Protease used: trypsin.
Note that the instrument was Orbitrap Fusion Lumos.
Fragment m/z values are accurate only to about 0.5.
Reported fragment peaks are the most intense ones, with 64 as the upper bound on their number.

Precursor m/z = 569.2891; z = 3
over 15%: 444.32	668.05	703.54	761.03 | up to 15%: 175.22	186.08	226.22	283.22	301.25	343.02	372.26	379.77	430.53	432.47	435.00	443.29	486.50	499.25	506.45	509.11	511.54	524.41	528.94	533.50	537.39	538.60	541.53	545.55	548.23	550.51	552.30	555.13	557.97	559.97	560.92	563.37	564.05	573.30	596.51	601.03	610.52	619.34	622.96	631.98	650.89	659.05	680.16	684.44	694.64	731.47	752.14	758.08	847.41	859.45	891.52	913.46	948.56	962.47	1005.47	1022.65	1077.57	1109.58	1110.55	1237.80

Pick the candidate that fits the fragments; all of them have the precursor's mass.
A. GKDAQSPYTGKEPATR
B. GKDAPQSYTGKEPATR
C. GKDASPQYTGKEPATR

GKDAPQSYTGKEPATR, choice B. Matched b and y ion counts: 23 for A, 26 for B and 22 for C.

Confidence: 0.99
Assigned peaks:
y1	175.22
b2	186.08
b3-H2O	283.22
b3	301.25
b4	372.26
y7²⁺	379.77
y4	444.32
y15³⁺	550.51
p-H2O³⁺	563.37
y5	573.30
y11²⁺	619.34
b12²⁺	631.98
y12-H2O²⁺	659.05
y12²⁺	668.05
y13²⁺	703.54
y14-H2O²⁺	752.14
y14²⁺	761.03
b8	847.41
y8	859.45
b9	948.56
b10	1005.47
y9	1022.65
y10	1109.58
y10 isotope	1110.55